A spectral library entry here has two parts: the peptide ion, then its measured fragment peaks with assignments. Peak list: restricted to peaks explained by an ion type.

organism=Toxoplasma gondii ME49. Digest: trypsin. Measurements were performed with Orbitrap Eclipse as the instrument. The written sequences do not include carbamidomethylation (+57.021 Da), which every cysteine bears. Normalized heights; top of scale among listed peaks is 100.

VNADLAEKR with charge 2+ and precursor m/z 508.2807
(86.096 5.09) <Imm-L/I>;
(158.092 7.43) <y1-NH3+>;
(175.119 15.76) <y1+>;
(186.087 10.52) <int. NA>;
(186.124 8.15) <a2+>;
(197.092 13.84) <b2-NH3+>;
(214.119 44.56) <b2+>;
(285.156 7.64) <b3+>;
(301.115 5.98) <int. NAD>;
(303.214 25.59) <y2+>;
(308.693 6.63) <y5++>;
(366.207 7.34) <y6++>;
(383.157 7.93) <b4-NH3+>;
(400.183 6.62) <b4+>;
(401.726 20.83) <y7++>;
(414.199 2.92) <int. NADL>;
(432.257 11.10) <y3+>;
(450.234 10.96) <y8-NH3++>;
(458.747 42.24) <y8++>;
(499.277 2.44) <parent-H2O++>;
(499.768 10.43) <parent-NH3++>;
(503.295 37.84) <y4+>;
(616.378 56.20) <y5+>;
(713.391 2.31) <y6-H2O+>;
(731.405 59.33) <y6+>;
(784.431 3.28) <y7-H2O+>;
(785.416 2.67) <y7-NH3+>;
(802.442 100.00) <y7+>;
(899.457 13.99) <y8-NH3+>;
(916.484 45.58) <y8+>
Match probability: 99%